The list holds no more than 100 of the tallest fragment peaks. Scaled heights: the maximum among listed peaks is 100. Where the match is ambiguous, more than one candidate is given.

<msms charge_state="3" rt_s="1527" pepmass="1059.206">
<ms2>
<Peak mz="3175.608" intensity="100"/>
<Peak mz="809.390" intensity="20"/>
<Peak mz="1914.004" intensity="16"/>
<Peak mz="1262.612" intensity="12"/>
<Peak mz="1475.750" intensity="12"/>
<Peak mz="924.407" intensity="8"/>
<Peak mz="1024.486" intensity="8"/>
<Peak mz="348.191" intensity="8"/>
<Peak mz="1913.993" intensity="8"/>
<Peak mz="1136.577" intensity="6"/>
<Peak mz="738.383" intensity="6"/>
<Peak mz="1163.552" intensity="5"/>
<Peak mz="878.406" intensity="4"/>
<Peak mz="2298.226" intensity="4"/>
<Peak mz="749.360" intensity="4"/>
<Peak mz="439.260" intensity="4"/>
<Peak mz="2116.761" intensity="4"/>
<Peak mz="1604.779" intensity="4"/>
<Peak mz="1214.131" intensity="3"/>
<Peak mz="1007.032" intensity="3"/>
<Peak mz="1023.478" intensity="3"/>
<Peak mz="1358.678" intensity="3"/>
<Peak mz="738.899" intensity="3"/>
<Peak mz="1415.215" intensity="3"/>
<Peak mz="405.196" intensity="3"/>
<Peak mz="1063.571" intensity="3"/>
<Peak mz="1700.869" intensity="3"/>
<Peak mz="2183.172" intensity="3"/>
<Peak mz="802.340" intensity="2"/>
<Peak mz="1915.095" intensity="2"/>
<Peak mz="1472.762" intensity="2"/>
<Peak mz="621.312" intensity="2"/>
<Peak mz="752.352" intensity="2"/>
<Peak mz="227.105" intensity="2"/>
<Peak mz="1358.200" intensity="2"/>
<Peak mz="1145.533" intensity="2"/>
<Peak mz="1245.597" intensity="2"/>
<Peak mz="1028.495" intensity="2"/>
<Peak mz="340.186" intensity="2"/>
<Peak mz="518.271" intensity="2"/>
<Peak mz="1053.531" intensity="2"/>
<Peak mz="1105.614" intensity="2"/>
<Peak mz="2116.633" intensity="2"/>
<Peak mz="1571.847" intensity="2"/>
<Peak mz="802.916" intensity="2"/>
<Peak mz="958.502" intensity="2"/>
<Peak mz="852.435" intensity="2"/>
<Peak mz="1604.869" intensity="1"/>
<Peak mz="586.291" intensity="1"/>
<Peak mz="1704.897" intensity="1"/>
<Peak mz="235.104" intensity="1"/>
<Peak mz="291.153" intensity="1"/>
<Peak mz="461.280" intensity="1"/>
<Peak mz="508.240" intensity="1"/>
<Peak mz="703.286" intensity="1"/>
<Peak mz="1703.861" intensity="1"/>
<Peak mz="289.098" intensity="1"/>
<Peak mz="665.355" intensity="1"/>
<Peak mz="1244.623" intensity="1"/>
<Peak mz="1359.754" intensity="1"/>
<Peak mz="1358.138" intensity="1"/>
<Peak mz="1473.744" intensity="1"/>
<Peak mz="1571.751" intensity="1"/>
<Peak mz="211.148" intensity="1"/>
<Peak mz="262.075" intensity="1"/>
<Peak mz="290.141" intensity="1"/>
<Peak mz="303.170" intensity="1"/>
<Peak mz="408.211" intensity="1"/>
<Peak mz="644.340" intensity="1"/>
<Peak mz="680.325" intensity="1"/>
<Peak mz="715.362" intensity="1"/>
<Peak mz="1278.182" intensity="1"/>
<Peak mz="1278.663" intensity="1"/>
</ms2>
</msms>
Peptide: YAIIC[Carbamidomethyl]QEN[Deamidated]GLVPIVEPEILVDGPHDIDR - very high, 98%
Modified residues: carbamidomethylation on C5 and deamidation on N8; Theoretical neutral mass: 3174.5907 Da; Share of listed intensity explained: 75%; Cleavages seen: 18 of 27; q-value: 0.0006
Assigned peaks: int. EP (227.105), b2+ (235.104), int. C[Carbamidomethyl]Q (289.098), y2+ (290.141), int. PEI (340.186), b3+ (348.191), y7++ (405.196), b4+ (461.280), b5+ (621.312), int. PIVEPE (665.355), y13++ (738.383), b6+ (749.360), y7+ (809.390), y15++ (852.435), b7+ (878.406), y8+ (924.407), y18++ (1007.032), y9+ (1023.478), precursor-NH3+++ (1053.531), y19++ (1063.571), y10+ (1136.577), b10-H2O+ (1145.533), b10+ (1163.552), y22++ (1214.131), b11-H2O+ (1244.623), b11-NH3+ (1245.597), b11+ (1262.612), b13+ (1472.762), y13+ (1475.750), y14+ (1604.779), b15+ (1700.869), y15+ (1703.861), y17+ (1913.993), y20+ (2183.172), y21+ (2298.226), precursor+ (3175.608)

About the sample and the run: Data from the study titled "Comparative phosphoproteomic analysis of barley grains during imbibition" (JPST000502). Embryos from imbibed half-grains were extracted in 8 M urea, digested with Lys-C and trypsin, and SDB-XC desalted. Phosphopeptides were enriched by HAMMOC titania tips and analysed by LC-MS/MS on a TripleTOF 5600. Sample details: organism: Hordeum vulgare; strain: Golden Promise; material: embryo; extract: phosphopeptide enrichment (HAMMOC, titania). The digestion used trypsin. The peptides were measured on TripleTOF 5600.